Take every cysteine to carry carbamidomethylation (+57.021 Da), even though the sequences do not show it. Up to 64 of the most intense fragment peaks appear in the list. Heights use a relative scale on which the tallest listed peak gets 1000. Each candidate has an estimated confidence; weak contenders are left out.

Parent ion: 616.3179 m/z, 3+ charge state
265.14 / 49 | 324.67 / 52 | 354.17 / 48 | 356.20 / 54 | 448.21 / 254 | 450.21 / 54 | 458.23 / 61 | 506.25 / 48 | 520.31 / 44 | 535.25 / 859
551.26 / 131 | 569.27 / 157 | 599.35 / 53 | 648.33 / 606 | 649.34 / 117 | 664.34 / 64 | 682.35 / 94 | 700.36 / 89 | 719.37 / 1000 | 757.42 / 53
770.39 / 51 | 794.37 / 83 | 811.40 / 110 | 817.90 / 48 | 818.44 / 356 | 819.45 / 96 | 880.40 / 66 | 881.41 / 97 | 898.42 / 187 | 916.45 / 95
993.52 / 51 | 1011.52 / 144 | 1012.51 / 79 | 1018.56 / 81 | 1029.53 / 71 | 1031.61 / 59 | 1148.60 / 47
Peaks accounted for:
719.37: y(7)+
535.25: y(5)+
648.33: y(6)+
818.44: y(8)+
448.21: y(4)+
898.42: b(8)-H2O+
682.35: b(6)-H2O+
700.36: b(6)+
1018.56: y(10)+
458.23: LENT internal
324.67: y(6)++
354.17: b(3)-H2O+
Candidate: ELENTLESLVALSSEGR (90%)
Modified residues: none
Matched intensity: 66%
Protein: Sigma-54 dependent DNA-binding reponse regulator (MXAN_3811, Q1D5T0)
Protein positions: 368-384

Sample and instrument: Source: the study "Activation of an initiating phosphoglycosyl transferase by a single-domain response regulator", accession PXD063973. Origin (species): Myxococcus xanthus DK 1622. The sample: strain: DK1622 background; material: cells. Digest: trypsin. Run on Orbitrap Exploris 480, fragmented with HCD.